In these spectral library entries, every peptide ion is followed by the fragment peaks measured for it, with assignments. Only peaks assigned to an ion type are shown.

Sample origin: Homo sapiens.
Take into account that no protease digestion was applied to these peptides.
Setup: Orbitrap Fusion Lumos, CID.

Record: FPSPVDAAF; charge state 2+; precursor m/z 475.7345
166.086 24 y1
237.123 10 y2
258.108 2 DAA internal
423.189 9 y4
528.281 17 b5
643.311 3 b6
714.346 15 b7
767.373 5 b8-H2O
785.382 100 b8
Certainty: 0.99

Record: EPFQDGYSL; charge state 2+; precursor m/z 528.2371
201.123 2 y2-H2O
219.134 47 y2
484.219 6 b4-H2O
536.237 6 y5-H2O
554.247 8 y5
599.245 3 b5-H2O
674.277 3 b6
682.299 2 y6
819.331 7 b7-H2O
837.341 100 b7
906.360 18 b8-H2O
924.371 63 b8
Certainty: 0.98

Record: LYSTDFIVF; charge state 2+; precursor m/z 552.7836
166.086 14 y1
265.154 15 y2
378.238 12 y3
580.262 4 b5
727.330 27 b6
840.411 26 b7
921.470 20 b8-H2O
939.481 100 b8
Certainty: 0.99

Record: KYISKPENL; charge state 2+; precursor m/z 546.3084
405.249 7 b3
472.241 25 y4
600.338 7 y5
620.378 15 b5
687.366 30 y6
800.451 55 y7
963.514 100 y8
Certainty: 0.99